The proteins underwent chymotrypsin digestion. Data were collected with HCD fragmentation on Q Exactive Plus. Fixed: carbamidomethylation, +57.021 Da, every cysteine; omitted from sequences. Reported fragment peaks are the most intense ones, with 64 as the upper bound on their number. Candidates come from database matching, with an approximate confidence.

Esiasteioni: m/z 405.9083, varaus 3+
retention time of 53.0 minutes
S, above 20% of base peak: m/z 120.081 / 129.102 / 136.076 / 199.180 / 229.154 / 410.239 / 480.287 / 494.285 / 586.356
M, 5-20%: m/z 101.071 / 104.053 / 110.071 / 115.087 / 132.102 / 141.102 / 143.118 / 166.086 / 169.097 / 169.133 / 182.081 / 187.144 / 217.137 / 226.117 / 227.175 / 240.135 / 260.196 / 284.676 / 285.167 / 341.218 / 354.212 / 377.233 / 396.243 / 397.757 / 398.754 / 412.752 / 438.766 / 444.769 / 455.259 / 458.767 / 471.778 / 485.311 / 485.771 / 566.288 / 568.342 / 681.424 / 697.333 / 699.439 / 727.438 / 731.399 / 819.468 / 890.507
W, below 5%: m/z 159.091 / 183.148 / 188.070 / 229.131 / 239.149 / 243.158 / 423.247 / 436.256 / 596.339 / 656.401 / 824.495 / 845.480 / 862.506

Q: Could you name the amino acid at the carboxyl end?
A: Leucine or isoleucine (L/I)

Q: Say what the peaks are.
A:
132.102 y1+
229.154 y2+
480.287 y9++
656.401 b6+
819.468 b7+
410.239 b7++
458.767 b8++
494.285 b9++
239.149 b2-H2O+
240.135 b2-NH3+
120.081 b2-H2O++
485.771 b9-NH3++
141.102 internal PA-CO
169.097 internal PA
101.071 immonium Q
136.076 immonium Y

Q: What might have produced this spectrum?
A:
1. KQTKGLYPAPL (prob. 99%)